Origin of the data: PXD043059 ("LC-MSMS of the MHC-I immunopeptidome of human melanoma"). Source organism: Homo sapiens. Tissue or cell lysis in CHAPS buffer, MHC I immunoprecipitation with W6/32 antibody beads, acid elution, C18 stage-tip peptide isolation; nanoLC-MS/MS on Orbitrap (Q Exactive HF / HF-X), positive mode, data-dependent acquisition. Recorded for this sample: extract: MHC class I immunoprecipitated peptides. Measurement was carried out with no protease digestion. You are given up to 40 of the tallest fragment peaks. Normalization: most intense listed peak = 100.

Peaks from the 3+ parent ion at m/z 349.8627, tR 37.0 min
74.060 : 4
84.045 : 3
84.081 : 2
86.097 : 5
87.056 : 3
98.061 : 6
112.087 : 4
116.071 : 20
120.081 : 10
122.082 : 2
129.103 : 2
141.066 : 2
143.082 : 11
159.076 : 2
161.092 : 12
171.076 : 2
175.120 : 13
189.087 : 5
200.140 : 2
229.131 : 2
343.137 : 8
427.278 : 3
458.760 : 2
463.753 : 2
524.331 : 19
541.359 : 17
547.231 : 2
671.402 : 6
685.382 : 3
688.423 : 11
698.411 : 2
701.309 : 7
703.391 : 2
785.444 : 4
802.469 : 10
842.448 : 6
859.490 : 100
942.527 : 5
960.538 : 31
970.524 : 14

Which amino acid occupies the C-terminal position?
Arginine, R.

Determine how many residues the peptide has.
9 residues in total.

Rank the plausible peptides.
#1 STGNFPLRR [high]

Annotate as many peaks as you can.
859.49 [y7]; 960.54 [y8]; 524.33 [y4-NH3]; 541.36 [y4]; 175.12 [y1]; 161.09 [a2]; 688.42 [y5]; 120.08 [imm(F)]; 802.47 [y6]; 671.40 [y5-NH3]; 189.09 [b2]; 86.10 [imm(L/I)]; 942.53 [y8-H2O]; 74.06 [imm(T)]; 112.09 [imm(R-NH3)]; 785.44 [y6-NH3]; 427.28 [y3-NH3]; 87.06 [imm(N)]; 159.08 [TG internal]; 171.08 [b2-H2O]; 141.07 [TG-H2O internal]

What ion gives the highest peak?
Identity of m/z 859.490: y7 - the last 7 residues (GNFPLRR), charge 1+.